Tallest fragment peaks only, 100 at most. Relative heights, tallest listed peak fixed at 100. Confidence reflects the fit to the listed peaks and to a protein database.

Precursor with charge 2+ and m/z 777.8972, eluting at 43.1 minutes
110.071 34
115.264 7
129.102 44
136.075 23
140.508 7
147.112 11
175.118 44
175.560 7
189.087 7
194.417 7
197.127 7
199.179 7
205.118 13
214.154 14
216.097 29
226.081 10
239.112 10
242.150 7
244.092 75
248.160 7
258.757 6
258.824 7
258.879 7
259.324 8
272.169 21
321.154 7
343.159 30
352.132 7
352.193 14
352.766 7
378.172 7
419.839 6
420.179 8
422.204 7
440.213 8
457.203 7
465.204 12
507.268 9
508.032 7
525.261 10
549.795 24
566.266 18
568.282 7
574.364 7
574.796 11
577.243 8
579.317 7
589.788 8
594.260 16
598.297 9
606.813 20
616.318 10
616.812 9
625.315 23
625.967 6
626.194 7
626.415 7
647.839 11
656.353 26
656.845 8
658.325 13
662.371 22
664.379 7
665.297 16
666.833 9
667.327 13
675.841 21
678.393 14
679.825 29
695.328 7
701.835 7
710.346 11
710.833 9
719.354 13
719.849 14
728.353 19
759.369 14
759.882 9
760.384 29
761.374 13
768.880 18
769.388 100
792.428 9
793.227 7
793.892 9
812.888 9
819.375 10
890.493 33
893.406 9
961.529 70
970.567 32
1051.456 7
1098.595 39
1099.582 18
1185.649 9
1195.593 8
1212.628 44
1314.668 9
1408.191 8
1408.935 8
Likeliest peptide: NEVNHAIDRVTTSV (near certain, 99%)
Modified residues: none
Monoisotopic mass: 1553.7798 Da
Mass error: +0.0 ppm
Explained intensity: 52%
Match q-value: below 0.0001
Protein: Leucine-rich repeat-containing protein 1 (LRRC1, Q9BTT6)
Location: 511-524
Observed mass: 1553.780 Da
Fragment ions:
769.388	precursor-NH3 2+
244.092	b2
961.529	y9
1212.628	y11
1098.595	y10
110.071	imm H
890.493	y8
343.159	b3
216.097	a2
656.353	y12 2+
549.795	y10 2+
625.315	b11 2+
675.841	b12 2+
606.813	y11 2+
566.266	a5
768.880	precursor-H2O 2+
594.260	b5
665.297	b6
719.849	b13 2+ isotope
719.354	b13 2+
667.327	b12-NH3 2+
205.118	y2
574.796	b10 2+
647.839	y12-NH3 2+
710.346	b13-H2O 2+
525.261	b9 2+
616.318	b11-H2O 2+
226.081	b2-H2O
893.406	b8
710.833	b13-NH3 2+
598.297	y11-NH3 2+
666.833	b12-H2O 2+
1195.593	y11-NH3
457.203	b4
189.087	internal-TS

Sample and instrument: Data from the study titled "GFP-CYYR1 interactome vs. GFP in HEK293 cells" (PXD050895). The sample comes from Homo sapiens. Experimental condition: strain: HEK293; material: cell lysate; extract: GFP-Trap affinity pull-down. The enzyme used for digestion was trypsin. Mass spectrometer: Q Exactive HF-X. Fragmentation method: HCD.